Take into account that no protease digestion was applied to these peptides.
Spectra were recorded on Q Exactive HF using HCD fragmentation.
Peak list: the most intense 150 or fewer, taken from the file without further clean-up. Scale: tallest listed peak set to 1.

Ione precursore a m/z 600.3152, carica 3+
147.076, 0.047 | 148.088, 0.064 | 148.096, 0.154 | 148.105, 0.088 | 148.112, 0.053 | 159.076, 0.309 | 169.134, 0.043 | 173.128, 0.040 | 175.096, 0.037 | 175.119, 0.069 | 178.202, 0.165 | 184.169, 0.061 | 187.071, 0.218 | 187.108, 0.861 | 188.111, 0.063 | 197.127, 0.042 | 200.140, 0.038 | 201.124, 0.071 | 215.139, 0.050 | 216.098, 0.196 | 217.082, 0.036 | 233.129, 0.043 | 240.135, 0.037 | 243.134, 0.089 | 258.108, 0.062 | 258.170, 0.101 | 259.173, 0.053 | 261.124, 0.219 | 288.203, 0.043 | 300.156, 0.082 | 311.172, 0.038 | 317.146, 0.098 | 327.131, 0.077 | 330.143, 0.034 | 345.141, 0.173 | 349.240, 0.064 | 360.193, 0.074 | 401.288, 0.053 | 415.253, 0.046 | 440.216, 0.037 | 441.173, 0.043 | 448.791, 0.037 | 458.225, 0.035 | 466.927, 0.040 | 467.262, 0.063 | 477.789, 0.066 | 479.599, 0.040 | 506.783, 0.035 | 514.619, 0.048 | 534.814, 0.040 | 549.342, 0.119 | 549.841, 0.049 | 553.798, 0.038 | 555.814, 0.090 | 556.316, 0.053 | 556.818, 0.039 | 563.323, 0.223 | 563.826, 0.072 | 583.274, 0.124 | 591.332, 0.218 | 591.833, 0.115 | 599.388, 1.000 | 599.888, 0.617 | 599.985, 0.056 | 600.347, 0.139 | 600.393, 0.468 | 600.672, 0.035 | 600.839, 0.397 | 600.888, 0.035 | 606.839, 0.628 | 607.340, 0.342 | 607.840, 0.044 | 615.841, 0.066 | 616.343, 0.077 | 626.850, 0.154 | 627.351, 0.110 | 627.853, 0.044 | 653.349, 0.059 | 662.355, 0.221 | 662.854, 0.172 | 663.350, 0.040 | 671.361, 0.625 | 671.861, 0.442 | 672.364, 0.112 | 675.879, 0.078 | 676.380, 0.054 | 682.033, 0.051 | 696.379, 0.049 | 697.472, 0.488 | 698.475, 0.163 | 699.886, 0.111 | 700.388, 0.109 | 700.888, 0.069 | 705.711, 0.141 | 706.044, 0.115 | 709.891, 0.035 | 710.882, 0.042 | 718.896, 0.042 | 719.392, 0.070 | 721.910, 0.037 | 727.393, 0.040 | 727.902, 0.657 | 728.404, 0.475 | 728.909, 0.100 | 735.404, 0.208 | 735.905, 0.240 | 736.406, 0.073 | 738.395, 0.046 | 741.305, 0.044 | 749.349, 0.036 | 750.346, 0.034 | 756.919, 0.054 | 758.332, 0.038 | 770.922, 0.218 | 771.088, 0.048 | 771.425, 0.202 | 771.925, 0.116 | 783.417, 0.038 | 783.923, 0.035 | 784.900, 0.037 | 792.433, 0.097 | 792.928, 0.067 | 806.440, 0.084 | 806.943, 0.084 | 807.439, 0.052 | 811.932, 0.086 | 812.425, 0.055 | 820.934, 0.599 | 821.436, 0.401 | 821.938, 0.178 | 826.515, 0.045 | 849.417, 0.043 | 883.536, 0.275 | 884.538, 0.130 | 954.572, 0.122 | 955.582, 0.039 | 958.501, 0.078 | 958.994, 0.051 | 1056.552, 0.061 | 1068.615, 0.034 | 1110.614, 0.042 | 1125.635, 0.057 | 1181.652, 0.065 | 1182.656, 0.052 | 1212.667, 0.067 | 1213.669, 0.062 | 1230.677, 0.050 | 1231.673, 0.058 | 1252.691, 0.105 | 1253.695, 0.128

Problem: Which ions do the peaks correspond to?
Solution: 175.119 y1, 288.203 y2, 401.288 y3, 697.472 y6, 349.240 y6 2+, 826.515 y7, 883.536 y8, 954.572 y9, 477.789 y9 2+, 1068.615 y10, 534.814 y10 2+, 1125.635 y11, 563.323 y11 2+, 1212.667 y12, 606.839 y12 2+, 671.361 y13 2+, 727.902 y14 2+, 820.934 y16 2+, 159.076 b2, 216.098 b3, 345.141 b4, 458.225 b5, 662.355 y13-H2O 2+, 718.896 y14-H2O 2+, 719.392 y14-NH3 2+, 783.417 y15-H2O 2+, 811.932 y16-H2O 2+, 327.131 b4-H2O, 440.216 b5-H2O, 317.146 a4, 187.071 int(GE), 200.140 int(AK), 215.139 int(EL-CO), 217.082 int(ES), 243.134 int(EL), 258.108 int(AGE), 300.156 int(GEL), 330.143 int(SGNA), 563.826 y11 2+ iso1, 607.340 y12 2+ iso1, 607.840 y12 2+ iso2, 662.854 y13-H2O 2+ iso1, 663.350 y13-H2O 2+ iso2, 671.861 y13 2+ iso1, 672.364 y13 2+ iso2, 698.475 y6 iso1, 728.404 y14 2+ iso1, 728.909 y14 2+ iso2, 783.923 y15-H2O 2+ iso1, 821.436 y16 2+ iso1, 821.938 y16 2+ iso2, 884.538 y8 iso1, 955.582 y9 iso1, 1213.669 y12 iso1

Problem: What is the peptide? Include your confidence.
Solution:
1. SAGELESGNAGEPAKLIR (0.99)

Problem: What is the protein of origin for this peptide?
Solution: Ribulose bisphosphate carboxylase/oxygenase activase, chloroplastic (LOC112290569, A9RES5), residues 189 to 206 (shared; other genes: 4).

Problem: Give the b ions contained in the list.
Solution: b2, b3, b4 and b5.

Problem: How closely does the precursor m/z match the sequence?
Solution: The calculated value is m/z 600.3146, and the resulting error is +0.9 ppm.

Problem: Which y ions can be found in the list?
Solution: y1, y2, y3, y6, y7, y8, y9, y10, y11, y12, y13, y14 and y16.